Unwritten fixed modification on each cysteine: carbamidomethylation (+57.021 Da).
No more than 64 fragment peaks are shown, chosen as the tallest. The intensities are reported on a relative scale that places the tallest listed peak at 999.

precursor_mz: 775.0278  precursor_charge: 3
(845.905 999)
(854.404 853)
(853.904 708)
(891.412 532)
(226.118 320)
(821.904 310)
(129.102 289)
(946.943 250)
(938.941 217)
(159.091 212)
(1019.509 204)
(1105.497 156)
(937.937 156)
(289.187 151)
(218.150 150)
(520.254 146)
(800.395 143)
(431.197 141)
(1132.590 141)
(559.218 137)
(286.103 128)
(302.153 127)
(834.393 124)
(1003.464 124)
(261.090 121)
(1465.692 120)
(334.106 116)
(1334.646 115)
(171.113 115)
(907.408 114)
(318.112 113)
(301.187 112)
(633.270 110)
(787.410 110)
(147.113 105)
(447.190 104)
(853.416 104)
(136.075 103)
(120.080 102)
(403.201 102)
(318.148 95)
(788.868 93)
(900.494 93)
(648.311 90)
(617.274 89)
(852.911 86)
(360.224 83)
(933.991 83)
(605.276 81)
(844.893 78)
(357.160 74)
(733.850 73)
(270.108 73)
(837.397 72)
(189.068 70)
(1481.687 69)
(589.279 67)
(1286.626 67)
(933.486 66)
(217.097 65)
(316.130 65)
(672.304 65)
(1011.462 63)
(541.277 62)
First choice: LGM[Oxidation]EWPQMSDLKGWQCAAAK (0.50); alternatively LGMEWPQM[Oxidation]SDLKGWQCAAAK (0.45)
Annotation (top candidate):
m/z 845.905: y15(2+)
m/z 891.412: y8
m/z 226.118: internal-PQ
m/z 129.102: y1-H2O
m/z 938.941: y16(2+)
m/z 159.091: immonium W
m/z 1019.509: y9
m/z 1105.497: y19(2+)
m/z 289.187: y3
m/z 218.150: y2
m/z 520.254: y5
m/z 1132.590: y10
m/z 559.218: internal-PQMSD
m/z 834.393: y7
m/z 1003.464: y17(2+)
m/z 1465.692: y13
m/z 334.106: internal-GM[Oxidation]E
m/z 1334.646: y12
m/z 171.113: b2
m/z 633.270: b5
m/z 147.113: y1
m/z 447.190: b4
m/z 318.148: b3
m/z 788.868: y14-NH3(2+)
m/z 648.311: y6
m/z 360.224: y4
m/z 605.276: a5
m/z 357.160: internal-PQM
m/z 837.397: y15-NH3(2+)
m/z 316.130: internal-EW
m/z 672.304: internal-PQMSDL

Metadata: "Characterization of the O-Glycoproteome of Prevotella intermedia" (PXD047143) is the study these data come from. This one is from Prevotella intermedia ATCC 25611 = DSM 20706. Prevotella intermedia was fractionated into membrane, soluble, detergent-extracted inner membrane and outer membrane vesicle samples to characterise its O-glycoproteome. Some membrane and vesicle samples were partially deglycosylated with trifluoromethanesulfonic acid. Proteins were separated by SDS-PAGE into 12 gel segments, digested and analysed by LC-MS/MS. Experimental condition: strain: ATCC 25611. Digestion enzyme: trypsin. The experiment used Orbitrap Fusion Lumos as its mass spectrometer.